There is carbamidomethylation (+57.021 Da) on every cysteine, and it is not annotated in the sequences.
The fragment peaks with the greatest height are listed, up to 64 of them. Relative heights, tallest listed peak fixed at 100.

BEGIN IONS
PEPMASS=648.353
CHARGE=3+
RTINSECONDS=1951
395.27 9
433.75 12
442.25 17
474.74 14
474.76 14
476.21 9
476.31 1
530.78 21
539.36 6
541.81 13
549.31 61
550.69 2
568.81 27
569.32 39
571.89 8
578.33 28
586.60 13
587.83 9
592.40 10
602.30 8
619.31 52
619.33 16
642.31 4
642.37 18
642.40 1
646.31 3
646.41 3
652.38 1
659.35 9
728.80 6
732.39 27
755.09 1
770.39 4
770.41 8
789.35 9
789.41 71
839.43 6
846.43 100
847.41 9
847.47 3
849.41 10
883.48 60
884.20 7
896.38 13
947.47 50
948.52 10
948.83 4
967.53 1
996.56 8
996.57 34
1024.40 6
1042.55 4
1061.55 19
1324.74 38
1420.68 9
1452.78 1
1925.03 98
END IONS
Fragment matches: 619.31 -> y5 | 732.39 -> y6 | 789.41 -> y7 | 846.43 -> y8 | 947.47 -> y9 | 530.78 -> y10++ | 770.41 -> b8 | 883.48 -> b9 | 442.25 -> b9++ | 996.57 -> b10 | 549.31 -> b11++ | 1324.74 -> b14 | 1042.55 -> y10-H2O | 578.33 -> y11-H2O++ | 568.81 -> b12-H2O++ | 395.27 -> int PALL
Proposed peptide: STGDKPALLLTGGLDETVR
ID confidence: high, 90%
Modifications: none | Molecular formula: C83H143N23O30 | Share of listed intensity explained: 58% | Precursor neutral mass: 1942.037 Da

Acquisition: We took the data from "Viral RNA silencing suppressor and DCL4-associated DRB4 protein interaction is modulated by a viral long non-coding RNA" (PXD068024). The sample derives from Nicotiana benthamiana. Recorded for this sample: material: leaf; treatment: TurboID-EYFP-p14 (bait); extract: streptavidin enrichment of biotinylated proteins; dose: 200 µM biotin; time: 40 h post-infiltration plus 6 h biotin; method: timsTOF Pro 2, DDA. Digestion: trypsin.